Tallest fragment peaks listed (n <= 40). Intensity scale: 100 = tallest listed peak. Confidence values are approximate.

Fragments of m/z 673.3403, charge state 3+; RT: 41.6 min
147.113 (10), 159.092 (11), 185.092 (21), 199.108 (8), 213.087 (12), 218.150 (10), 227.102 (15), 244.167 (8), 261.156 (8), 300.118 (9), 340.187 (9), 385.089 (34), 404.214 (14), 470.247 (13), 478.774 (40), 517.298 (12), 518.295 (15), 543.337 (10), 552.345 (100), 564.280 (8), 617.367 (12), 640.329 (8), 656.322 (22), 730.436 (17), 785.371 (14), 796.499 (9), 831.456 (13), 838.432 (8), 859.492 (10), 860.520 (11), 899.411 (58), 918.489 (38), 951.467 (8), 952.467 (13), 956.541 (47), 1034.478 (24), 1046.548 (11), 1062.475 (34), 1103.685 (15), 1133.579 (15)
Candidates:
1. RGQAGWEGGYPEIVKENK [99%]
Modified residues: none
Calculated mass: 2017.0017 Da
Bonds covered: 10 of 17
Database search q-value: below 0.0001
Protein: RNA cytosine C(5)-methyltransferase NSUN2 (Nsun2, Q1HFZ0)
Residues: 29-46
Protein's organism: Mus musculus
Observed mass: 2016.999 Da
Annotation: y1+ = 147.11, immonium W = 159.09, PE-CO internal = 199.11, PE internal = 227.10, y2+ = 261.16, PEI internal = 340.19, b5+ = 470.25, y8++ = 478.77, y4+ = 518.30, y5+ = 617.37, b6+ = 656.32, b7+ = 785.37, y7+ = 859.49, b9+ = 899.41, y8+ = 956.54, a10+ = 1034.48, b10+ = 1062.48

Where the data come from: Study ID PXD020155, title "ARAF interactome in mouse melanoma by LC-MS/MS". Species: Mus musculus. Conditions of this sample: strain: NRAS-mutated mouse melanoma cells; material: cultured melanoma cells; medium: HAM F-12 with 10% fetal bovine serum; extract: anti-ARAF immunoprecipitation, on-bead tryptic digest. Peptides were generated by digestion with trypsin. Fragment spectra were generated by HCD and measured on Q Exactive HF-X.